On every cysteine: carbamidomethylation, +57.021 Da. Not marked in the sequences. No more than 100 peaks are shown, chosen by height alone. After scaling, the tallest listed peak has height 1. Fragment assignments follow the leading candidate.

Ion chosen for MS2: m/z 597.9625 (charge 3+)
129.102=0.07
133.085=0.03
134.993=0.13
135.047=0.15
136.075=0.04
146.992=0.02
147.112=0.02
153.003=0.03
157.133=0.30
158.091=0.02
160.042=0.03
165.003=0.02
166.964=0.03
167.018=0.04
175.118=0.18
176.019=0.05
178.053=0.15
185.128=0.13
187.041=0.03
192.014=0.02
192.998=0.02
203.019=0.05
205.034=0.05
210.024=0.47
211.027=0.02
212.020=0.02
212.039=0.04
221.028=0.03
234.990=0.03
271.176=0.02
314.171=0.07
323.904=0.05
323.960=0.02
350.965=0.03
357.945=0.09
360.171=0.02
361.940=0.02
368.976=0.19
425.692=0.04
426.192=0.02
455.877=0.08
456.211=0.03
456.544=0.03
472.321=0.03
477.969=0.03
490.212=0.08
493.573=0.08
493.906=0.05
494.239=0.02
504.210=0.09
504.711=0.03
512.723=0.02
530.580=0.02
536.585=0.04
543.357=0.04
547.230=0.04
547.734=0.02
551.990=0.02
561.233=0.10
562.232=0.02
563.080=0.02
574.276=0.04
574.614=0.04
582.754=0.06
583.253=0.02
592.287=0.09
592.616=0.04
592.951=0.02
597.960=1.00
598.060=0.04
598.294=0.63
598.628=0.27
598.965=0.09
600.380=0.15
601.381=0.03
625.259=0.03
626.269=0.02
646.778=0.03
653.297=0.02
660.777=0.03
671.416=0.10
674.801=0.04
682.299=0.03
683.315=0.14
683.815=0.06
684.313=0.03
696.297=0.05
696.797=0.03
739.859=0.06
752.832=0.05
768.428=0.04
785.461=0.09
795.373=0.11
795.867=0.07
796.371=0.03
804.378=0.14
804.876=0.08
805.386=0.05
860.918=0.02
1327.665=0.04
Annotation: none made
Ranking: no reliable match

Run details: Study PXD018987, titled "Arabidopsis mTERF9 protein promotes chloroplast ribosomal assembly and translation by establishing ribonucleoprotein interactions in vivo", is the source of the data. Sample: Arabidopsis thaliana. For digestion, trypsin was used. Acquisition was done on Q Exactive.